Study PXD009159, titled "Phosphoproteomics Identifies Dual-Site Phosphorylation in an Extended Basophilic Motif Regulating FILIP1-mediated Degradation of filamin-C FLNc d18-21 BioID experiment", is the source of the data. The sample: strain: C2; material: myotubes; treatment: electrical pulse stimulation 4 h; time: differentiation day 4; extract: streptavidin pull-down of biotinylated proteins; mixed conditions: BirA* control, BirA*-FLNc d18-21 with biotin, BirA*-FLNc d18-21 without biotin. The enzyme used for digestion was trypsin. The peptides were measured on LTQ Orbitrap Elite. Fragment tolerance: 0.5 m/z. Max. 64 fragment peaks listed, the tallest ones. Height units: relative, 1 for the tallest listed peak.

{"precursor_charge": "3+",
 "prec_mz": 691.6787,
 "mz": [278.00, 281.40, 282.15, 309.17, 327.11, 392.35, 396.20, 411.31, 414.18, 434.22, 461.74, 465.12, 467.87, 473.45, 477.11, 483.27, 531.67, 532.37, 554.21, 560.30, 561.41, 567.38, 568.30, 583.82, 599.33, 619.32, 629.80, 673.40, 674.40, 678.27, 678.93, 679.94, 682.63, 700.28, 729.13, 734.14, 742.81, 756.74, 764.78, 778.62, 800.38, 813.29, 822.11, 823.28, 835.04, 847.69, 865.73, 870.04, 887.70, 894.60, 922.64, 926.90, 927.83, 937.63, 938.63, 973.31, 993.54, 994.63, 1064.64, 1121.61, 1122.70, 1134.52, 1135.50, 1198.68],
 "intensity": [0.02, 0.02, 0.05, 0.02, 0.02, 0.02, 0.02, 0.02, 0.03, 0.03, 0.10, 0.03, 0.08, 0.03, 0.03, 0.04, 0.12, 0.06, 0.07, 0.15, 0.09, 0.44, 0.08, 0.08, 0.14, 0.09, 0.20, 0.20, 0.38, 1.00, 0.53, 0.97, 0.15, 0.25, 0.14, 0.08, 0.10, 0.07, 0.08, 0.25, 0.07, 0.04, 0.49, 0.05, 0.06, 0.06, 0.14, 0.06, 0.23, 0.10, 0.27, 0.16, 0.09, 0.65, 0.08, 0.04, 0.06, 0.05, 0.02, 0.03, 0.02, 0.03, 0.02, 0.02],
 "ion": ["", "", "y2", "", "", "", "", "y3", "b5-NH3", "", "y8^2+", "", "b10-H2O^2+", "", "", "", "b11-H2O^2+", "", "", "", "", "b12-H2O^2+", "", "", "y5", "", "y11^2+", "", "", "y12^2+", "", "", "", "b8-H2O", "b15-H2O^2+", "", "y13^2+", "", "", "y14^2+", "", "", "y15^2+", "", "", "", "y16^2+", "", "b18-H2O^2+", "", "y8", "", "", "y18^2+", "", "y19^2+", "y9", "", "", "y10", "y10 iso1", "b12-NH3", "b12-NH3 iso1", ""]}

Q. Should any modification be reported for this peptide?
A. Yes - a heavy SILAC label on R20.

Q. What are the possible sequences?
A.
1. QASGSSAEPHQAPLLSTEPR[Label:13C(6)15N(4)] [99%]

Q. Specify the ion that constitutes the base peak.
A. The peak at m/z 678.27 is the ion y12^2+, which here means the last 12 residues (PHQAPLLSTEPR), charge 2+.

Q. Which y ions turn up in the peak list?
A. y2, y3, y5, y8, y9, y10, y11, y12, y13, y14, y15, y16, y18 and y19.

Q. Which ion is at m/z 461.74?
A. The peak at m/z 461.74 comes from y8^2+, that is, the last 8 residues (PLLSTEPR), charge 2+.